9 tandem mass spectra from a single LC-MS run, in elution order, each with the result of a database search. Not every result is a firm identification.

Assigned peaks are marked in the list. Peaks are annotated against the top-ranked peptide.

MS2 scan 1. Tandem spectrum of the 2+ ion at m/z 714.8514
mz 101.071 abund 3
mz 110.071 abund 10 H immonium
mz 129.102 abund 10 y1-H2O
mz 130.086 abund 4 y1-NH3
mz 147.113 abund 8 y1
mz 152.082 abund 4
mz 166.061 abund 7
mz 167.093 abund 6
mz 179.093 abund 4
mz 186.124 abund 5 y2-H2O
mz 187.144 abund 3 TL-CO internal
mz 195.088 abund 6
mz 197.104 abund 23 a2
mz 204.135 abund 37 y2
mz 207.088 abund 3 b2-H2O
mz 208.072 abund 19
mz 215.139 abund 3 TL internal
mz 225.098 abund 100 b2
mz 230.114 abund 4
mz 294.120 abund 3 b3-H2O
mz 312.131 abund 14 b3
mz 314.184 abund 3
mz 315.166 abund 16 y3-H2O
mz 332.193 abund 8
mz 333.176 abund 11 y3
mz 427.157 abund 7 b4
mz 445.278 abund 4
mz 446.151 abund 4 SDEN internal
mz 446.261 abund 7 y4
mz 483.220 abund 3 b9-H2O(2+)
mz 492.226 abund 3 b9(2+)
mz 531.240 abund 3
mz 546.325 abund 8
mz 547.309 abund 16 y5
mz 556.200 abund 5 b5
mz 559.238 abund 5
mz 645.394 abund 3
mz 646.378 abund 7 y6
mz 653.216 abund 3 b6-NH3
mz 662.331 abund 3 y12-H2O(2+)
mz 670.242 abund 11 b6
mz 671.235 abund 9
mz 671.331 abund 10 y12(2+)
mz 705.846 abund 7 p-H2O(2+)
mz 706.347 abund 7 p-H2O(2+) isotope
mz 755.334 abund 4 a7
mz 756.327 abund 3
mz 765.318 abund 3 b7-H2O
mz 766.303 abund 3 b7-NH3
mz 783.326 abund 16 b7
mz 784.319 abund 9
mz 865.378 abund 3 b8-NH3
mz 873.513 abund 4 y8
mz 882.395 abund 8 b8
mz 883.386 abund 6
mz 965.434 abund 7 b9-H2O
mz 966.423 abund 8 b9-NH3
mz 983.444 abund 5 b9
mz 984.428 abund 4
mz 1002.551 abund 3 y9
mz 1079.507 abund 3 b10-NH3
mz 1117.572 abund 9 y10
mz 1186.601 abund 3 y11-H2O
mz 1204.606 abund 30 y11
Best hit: SHSDENIVTLQ[+0.9840]GK (confidence 75%)

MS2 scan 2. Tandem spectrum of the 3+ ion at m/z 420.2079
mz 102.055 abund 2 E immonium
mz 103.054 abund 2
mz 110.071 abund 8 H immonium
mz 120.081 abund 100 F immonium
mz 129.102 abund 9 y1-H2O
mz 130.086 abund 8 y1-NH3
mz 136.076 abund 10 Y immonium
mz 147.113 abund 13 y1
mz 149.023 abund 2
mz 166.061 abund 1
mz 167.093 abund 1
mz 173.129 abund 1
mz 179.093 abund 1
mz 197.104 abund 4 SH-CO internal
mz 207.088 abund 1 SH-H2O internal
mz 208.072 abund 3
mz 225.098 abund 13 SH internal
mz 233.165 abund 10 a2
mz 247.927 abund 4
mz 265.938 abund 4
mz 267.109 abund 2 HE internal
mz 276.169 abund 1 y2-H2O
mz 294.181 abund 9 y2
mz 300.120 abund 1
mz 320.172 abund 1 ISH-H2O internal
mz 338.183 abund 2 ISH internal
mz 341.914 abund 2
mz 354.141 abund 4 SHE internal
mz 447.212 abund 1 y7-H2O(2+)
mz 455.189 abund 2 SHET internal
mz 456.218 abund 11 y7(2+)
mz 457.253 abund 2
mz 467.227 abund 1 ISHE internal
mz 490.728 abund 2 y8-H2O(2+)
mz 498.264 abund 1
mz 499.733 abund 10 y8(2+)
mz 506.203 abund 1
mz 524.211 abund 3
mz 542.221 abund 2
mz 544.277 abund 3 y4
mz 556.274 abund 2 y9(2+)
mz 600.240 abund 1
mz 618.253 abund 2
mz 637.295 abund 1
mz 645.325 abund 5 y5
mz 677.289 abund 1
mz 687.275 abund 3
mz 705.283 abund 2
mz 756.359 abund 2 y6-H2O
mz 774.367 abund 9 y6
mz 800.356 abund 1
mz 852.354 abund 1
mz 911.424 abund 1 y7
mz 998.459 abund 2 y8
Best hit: FISHETSYFK (confidence 99%)
Matched intensity: 85%; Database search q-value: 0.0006

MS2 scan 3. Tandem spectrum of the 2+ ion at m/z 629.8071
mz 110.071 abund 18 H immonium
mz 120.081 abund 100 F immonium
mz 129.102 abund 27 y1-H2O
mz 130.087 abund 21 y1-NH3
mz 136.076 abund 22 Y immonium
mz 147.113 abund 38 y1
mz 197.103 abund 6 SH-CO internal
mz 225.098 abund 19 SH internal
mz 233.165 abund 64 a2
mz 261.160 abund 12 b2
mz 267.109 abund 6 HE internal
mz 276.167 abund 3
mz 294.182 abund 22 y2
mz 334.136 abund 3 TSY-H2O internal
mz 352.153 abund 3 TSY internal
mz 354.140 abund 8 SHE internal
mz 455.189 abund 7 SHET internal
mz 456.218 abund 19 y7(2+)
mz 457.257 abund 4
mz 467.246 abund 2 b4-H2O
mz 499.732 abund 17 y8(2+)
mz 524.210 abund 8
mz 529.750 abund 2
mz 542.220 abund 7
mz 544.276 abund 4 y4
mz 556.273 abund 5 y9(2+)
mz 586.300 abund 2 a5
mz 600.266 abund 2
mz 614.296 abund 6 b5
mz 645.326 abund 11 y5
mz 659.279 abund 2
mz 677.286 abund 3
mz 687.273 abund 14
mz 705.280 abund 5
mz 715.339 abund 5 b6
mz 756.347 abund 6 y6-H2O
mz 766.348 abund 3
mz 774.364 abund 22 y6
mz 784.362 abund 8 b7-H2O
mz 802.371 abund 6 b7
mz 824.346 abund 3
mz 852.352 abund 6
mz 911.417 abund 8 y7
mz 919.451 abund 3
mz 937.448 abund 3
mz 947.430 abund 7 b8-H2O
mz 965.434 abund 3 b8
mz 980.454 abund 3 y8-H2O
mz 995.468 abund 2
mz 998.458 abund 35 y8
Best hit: FISHETSYFK (confidence 99%)
Matched intensity: 89%; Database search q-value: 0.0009

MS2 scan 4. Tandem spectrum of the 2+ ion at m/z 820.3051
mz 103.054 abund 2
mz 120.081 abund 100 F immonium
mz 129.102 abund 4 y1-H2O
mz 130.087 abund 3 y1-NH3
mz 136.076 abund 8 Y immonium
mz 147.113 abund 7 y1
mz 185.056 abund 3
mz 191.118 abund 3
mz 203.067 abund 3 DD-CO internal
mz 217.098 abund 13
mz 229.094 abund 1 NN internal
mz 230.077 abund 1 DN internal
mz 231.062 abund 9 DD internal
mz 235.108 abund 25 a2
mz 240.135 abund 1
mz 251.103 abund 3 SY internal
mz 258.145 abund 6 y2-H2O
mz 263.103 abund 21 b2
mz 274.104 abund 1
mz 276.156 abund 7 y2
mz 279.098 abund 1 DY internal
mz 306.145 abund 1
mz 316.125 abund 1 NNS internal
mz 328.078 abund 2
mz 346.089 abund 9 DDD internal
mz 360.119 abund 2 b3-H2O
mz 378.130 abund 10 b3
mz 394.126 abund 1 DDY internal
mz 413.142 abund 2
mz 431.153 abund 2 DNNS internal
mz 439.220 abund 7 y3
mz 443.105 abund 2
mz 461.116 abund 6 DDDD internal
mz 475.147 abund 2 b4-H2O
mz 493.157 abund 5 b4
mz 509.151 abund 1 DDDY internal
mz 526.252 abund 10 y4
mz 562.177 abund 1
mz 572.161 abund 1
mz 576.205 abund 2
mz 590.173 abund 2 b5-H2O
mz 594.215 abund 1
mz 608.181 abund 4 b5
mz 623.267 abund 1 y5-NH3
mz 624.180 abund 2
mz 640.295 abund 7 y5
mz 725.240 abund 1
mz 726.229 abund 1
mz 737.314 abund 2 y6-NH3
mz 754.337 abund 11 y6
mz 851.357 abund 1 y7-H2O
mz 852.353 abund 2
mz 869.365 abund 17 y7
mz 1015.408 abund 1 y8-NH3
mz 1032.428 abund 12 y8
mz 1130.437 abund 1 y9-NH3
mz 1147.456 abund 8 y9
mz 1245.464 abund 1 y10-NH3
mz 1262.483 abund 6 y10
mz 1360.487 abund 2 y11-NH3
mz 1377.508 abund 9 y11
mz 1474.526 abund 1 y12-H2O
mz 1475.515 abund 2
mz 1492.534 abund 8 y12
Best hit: FDDDDYDNNSYEK (confidence 99%)
Matched intensity: 89%; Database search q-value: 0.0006

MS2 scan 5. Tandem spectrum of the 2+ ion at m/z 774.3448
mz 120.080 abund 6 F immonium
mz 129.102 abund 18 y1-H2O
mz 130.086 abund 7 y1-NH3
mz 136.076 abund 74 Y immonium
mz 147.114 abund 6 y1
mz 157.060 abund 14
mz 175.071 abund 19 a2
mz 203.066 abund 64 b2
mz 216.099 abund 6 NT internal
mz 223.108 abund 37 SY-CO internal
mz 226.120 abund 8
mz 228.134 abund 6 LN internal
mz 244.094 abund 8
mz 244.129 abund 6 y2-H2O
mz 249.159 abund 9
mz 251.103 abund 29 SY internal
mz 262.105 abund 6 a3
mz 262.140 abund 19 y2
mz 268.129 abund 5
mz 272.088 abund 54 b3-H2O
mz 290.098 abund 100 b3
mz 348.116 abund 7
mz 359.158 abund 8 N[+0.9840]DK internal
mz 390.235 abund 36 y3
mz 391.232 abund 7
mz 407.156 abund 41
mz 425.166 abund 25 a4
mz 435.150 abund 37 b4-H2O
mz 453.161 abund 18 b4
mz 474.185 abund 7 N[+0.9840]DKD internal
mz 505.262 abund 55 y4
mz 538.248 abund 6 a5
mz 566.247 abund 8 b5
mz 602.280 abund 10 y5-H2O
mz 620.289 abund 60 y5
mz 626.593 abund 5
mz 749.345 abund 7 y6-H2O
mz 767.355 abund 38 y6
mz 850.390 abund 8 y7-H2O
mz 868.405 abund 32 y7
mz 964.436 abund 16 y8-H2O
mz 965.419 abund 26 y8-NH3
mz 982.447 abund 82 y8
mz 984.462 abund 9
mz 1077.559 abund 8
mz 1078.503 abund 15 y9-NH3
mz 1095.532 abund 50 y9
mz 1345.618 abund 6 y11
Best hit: SDSYLNTFN[+0.9840]DKDK (confidence 99%)
Matched intensity: 89%; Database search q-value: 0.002

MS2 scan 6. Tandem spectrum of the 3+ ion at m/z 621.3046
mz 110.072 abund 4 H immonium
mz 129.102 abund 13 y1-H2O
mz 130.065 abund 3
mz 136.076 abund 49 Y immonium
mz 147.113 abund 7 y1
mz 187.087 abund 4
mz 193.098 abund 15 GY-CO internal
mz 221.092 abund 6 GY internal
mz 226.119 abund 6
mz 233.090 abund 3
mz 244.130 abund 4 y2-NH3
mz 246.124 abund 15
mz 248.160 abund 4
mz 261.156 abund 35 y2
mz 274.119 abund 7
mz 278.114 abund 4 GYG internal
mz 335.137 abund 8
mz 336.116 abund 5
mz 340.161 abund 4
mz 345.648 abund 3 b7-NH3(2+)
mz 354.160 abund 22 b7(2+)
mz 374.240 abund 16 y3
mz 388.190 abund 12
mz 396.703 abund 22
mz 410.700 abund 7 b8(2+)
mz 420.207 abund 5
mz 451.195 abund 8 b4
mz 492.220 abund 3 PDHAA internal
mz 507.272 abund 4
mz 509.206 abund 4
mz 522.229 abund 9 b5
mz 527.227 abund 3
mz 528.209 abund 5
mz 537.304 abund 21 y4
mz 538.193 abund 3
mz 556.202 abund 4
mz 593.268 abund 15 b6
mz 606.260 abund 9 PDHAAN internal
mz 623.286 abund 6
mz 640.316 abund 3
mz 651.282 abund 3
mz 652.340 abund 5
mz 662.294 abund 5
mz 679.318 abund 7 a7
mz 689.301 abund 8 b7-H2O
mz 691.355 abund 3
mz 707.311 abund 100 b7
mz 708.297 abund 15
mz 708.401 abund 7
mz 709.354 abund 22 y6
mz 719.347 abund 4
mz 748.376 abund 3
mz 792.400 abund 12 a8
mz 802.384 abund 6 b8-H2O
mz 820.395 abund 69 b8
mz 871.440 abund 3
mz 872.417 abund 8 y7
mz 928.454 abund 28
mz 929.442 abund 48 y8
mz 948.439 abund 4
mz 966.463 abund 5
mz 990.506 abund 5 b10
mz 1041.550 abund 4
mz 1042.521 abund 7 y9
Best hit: TPDHAANIIGYGN[+0.9840]YINK (confidence 99%)
Matched intensity: 71%; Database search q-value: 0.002

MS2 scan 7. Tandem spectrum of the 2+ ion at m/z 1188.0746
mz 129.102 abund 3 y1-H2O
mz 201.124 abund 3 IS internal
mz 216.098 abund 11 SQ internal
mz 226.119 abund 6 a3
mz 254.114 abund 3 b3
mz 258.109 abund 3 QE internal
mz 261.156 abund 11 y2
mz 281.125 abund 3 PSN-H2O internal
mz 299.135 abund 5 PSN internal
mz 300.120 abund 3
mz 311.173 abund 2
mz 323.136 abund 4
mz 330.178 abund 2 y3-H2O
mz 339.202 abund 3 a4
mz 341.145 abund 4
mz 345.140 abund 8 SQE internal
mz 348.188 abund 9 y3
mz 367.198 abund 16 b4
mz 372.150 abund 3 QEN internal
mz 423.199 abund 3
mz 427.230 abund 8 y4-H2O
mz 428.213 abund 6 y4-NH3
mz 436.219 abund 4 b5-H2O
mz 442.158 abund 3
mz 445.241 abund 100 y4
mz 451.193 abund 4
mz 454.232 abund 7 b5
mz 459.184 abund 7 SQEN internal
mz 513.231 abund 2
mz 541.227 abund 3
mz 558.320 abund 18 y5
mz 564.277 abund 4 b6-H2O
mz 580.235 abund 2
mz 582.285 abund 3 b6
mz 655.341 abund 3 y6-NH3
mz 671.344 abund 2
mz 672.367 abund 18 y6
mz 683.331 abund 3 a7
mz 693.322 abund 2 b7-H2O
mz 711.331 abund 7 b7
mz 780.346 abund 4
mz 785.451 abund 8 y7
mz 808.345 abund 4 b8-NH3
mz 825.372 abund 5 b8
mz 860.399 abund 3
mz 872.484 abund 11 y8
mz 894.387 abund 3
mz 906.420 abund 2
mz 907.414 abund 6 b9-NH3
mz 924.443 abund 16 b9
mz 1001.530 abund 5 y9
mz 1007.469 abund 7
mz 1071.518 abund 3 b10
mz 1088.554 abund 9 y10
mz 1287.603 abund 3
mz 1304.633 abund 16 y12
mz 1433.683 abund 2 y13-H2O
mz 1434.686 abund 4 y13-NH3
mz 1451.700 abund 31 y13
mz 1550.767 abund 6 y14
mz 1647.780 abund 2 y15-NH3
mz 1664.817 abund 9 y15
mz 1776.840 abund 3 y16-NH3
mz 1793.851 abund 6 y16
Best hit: N[-17.0265]GVISQENVFDTSESLNLPSNK (confidence 70%)

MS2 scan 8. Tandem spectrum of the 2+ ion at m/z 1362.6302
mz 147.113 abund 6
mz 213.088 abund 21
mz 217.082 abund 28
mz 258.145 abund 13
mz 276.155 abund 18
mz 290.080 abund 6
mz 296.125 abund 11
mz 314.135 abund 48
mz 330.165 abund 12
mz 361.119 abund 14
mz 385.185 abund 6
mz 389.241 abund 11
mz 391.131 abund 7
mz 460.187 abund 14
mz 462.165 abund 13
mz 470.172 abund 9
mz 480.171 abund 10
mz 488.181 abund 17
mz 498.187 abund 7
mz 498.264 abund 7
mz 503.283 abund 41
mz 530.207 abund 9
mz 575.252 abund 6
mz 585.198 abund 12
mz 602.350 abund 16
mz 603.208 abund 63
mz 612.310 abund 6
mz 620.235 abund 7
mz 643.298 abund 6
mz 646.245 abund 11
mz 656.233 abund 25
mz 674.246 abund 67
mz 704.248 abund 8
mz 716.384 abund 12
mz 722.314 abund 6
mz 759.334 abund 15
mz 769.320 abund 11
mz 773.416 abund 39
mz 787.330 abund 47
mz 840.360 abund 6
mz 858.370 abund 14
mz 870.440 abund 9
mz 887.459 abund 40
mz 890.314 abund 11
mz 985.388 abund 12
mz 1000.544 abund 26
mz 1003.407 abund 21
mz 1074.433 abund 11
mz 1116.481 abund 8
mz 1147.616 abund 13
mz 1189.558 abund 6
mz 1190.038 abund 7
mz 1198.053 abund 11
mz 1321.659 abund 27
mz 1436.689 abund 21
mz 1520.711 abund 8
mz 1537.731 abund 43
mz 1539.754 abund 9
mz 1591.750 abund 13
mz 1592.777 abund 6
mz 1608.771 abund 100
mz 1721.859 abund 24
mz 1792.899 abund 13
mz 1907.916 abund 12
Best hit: no peptide assigned

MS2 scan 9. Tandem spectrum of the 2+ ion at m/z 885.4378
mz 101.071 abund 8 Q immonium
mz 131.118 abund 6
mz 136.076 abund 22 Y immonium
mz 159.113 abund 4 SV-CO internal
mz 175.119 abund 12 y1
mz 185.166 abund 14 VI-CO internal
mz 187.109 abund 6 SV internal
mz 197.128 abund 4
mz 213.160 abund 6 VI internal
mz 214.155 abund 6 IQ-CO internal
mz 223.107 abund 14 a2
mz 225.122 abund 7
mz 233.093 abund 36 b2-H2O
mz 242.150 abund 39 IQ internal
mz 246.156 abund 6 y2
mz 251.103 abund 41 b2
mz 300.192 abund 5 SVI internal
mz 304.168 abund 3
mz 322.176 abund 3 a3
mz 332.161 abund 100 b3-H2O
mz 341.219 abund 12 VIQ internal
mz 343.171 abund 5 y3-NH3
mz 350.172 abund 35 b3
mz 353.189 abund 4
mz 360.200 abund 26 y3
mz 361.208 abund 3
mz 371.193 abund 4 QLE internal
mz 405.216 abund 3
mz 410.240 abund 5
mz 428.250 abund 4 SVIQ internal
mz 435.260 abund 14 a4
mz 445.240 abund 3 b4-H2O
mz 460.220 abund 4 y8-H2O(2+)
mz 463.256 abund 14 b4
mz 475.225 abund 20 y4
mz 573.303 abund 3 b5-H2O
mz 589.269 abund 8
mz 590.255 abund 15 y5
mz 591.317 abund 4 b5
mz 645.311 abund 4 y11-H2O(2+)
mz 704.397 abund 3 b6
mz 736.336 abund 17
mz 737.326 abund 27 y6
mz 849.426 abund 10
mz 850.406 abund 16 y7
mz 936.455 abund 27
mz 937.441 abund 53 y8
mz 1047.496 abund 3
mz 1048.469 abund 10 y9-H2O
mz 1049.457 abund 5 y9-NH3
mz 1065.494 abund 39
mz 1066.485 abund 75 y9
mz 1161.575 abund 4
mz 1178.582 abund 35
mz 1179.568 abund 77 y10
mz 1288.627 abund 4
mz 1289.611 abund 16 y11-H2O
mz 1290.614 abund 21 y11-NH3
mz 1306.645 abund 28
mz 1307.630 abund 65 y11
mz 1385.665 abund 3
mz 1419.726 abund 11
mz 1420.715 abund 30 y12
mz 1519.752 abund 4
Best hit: YSVIQLESLFN[+0.9840]DNAR (confidence 98%)
Matched intensity: 80%; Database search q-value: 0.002

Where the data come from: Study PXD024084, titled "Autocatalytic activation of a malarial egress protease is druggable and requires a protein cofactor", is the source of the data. The analysed material came from Plasmodium falciparum 3D7. The study examines how the malaria parasite egress protease SERA6 is activated at egress. Internally HA-tagged SERA6 (SERA6-mTAP) was immunoprecipitated from schizonts sampled over the course of egress. Coomassie-stained gel bands were analysed by peptide mapping to define the processed SERA6 species and co-purifying proteins. Sample conditions: material: schizonts (in human erythrocytes); extract: anti-HA immunoprecipitate, SDS-PAGE gel band; fraction: gel band B. Digestion protease: trypsin. Data were collected with HCD fragmentation on Orbitrap Fusion Lumos.